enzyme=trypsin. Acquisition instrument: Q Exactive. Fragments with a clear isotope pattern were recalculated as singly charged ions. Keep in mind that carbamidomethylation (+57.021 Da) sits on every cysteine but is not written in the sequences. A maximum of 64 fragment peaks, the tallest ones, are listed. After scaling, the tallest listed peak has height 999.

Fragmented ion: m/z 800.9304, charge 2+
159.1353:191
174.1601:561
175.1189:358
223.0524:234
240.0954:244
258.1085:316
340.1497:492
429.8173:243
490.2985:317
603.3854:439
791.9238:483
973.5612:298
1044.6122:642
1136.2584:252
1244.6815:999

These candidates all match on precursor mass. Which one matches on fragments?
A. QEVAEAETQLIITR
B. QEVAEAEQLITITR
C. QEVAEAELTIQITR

B

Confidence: 0.99
Matched peaks: [(175.1189, "y1 +R"), (490.2985, "y4 +TIT"), (603.3854, "y5 +I"), (973.5612, "y8 +EQL"), (1044.6122, "y9 +A"), (1244.6815, "y11 +AE"), (258.1085, "b2 +QE"), (240.0954, "b2-H2O"), (340.1497, "b3-NH3"), (791.9238, "p-H2O++")]